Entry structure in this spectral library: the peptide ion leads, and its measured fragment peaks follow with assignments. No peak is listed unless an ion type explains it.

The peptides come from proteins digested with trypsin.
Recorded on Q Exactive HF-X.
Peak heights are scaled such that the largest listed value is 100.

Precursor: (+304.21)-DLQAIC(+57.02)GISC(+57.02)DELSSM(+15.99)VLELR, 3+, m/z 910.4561
175.119 13 y1
218.060 7 int(C(+57.02)G)
245.077 3 int(DE)
248.070 4 int(SC(+57.02))
276.065 4 int(C(+57.02)D)
288.203 20 y2
305.214 5 intact tag
331.144 6 int(IC(+57.02)G)
363.097 6 int(SC(+57.02)D)
405.107 4 int(C(+57.02)DE)
417.246 13 y3
420.242 12 b1
492.140 7 int(SC(+57.02)DE)
530.331 9 y4
533.326 9 b2
629.399 6 y5
633.389 2 a3
661.384 52 b3
704.426 5 a4
712.437 3 y6-CH4SO
732.422 100 b4
776.433 2 y6
799.467 12 y7-CH4SO
817.510 4 a5
845.506 60 b5
863.465 9 y7
886.500 24 y8-CH4SO
950.499 19 y8
999.583 12 y9-CH4SO
1005.538 11 b6
1062.559 30 b7
1128.626 8 y10-CH4SO
1147.644 3 a8
1175.642 24 b8
1192.624 6 y10
1243.653 14 y11-CH4SO
1307.653 6 y11
1403.686 15 y12-CH4SO
1467.680 2 y12
1490.717 28 y13-CH4SO
1554.710 11 y13
1660.819 6 y15-CH4SO
1820.848 6 y16-CH4SO
Match confidence: 99%

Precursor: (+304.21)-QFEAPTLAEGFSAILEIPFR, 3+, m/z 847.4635
120.081 10 imm F
171.113 3 int(PT-CO)
175.119 10 y1
181.097 15 int(PT-H2O)
185.128 3 int(LA)
199.108 6 int(PT)
201.087 5 int(EA)
243.134 3 int(LE)
258.109 5 int(AEG)
294.182 6 int(PTL-H2O)
305.214 6 intact tag
312.191 3 int(PTL)
356.219 3 int(ILE)
383.229 4 int(APTL)
402.214 16 y3-NH3
419.241 37 y3
433.274 10 b1
512.272 4 int(PTLAE)
532.325 28 y4
569.293 4 int(PTLAEG)
580.341 9 b2
661.367 24 y5
709.384 40 b3
762.413 5 b4-H2O
774.452 33 y6
780.422 100 b4
887.536 24 y7
958.573 20 y8
960.511 23 b6-H2O
978.523 23 b6
1045.605 31 y9
1073.597 28 b7-H2O
1091.606 16 b7
1162.645 13 b8
1192.674 15 y10
1249.694 36 y11
1291.688 3 b9
1348.708 3 b10
1378.739 16 y12
1449.774 10 y13
Match confidence: 99%

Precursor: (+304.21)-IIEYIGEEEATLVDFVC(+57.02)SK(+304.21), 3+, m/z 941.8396
120.081 4 imm F
136.076 8 imm Y
159.076 3 int(GE-CO)
173.092 3 int(AT)
187.071 16 int(GE)
187.144 4 int(TL-CO)
215.139 5 int(TL)
235.108 3 int(DF-CO)
241.082 9 int(EE-H2O)
259.093 23 int(EE)
263.103 3 int(DF)
298.103 3 int(GEE-H2O)
300.156 4 int(IGE)
305.215 6 intact tag
316.114 17 int(GEE)
328.187 3 int(LVD)
330.130 5 int(EEA)
362.172 5 int(VDF)
370.125 3 int(EEE-H2O)
388.135 3 int(EEE)
390.304 4 a1
418.299 18 b1
429.199 4 int(IGEE)
445.157 11 int(GEEE)
451.320 28 y1
531.383 15 b2
538.353 38 y2
660.426 45 b3
698.383 82 y3
795.495 5 a4
797.452 34 y4
823.490 96 b4
908.578 6 a5
918.563 6 b5-H2O
936.574 100 b5
944.521 23 y5
993.595 55 b6
1059.547 47 y6
1094.641 3 a7
1122.638 67 b7
1158.616 26 y7
1251.681 43 b8
1271.702 5 y8
1372.750 4 y9
1380.724 26 b9
1451.762 15 b10
1534.798 24 b11-H2O
1552.809 17 b11
1647.882 6 b12-H2O
Match confidence: 99%